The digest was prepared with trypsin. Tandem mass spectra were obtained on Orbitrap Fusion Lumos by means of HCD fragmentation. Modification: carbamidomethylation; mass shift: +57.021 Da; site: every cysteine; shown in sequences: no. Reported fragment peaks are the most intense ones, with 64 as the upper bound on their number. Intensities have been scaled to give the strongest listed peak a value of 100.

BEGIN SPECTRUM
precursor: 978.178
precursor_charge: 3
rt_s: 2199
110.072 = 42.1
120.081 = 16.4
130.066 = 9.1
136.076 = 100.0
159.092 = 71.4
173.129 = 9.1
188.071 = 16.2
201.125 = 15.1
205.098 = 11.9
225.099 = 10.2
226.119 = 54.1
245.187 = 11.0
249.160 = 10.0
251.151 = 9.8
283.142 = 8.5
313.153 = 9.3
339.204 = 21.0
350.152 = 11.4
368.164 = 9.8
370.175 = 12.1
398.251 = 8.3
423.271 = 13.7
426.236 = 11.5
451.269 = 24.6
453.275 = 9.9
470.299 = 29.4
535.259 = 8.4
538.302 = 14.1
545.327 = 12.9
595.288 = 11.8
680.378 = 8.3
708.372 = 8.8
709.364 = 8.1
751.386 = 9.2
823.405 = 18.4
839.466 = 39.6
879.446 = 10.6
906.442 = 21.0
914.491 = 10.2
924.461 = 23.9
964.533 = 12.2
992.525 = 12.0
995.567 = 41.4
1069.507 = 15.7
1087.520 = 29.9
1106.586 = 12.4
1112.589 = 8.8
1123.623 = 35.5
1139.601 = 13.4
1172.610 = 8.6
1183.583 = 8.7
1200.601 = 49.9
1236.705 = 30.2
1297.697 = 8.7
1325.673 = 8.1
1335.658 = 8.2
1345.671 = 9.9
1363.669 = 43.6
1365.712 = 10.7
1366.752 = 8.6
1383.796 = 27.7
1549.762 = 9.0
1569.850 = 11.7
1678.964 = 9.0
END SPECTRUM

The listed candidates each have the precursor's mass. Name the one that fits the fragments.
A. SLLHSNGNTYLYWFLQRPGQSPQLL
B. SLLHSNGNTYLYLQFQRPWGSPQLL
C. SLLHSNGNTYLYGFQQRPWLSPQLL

Which one? A, SLLHSNGNTYLYWFLQRPGQSPQLL. Matched b and y ions per candidate: 19 for A, 13 for B and 13 for C.

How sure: 0.99
Annotated peaks: 110.072 H immonium; 120.081 F immonium; 136.076 Y immonium; 159.092 W immonium; 173.129 a(2); 201.125 b(2); 225.099 internal-HS; 226.119 internal-PQ; 245.187 y(2); 251.151 internal-LH; 283.142 internal-PGQ; 313.153 internal-QSP; 339.204 internal-PQL; 350.152 internal-YW; 370.175 internal-PGQS; 398.251 internal-LQR; 423.271 a(4); 426.236 internal-SPQL; 451.269 b(4); 453.275 y(4)-NH3; 470.299 y(4); 535.259 b(10)-H2O²⁺; 538.302 b(5); 595.288 internal-PGQSPQ; 709.364 b(7); 823.405 b(8); 839.466 y(8); 906.442 b(9)-H2O; 914.491 y(15)-H2O²⁺; 924.461 b(9); 995.567 y(9); 1069.507 b(10)-H2O; 1087.520 b(10); 1106.586 y(10)-NH3; 1112.589 y(18)²⁺; 1123.623 y(10); 1172.610 a(11); 1183.583 b(11)-NH3; 1200.601 b(11); 1236.705 y(11); 1335.658 b(23)-H2O²⁺; 1345.671 b(12)-H2O; 1363.669 b(12); 1366.752 y(12)-NH3; 1383.796 y(12); 1549.762 b(13); 1569.850 y(13)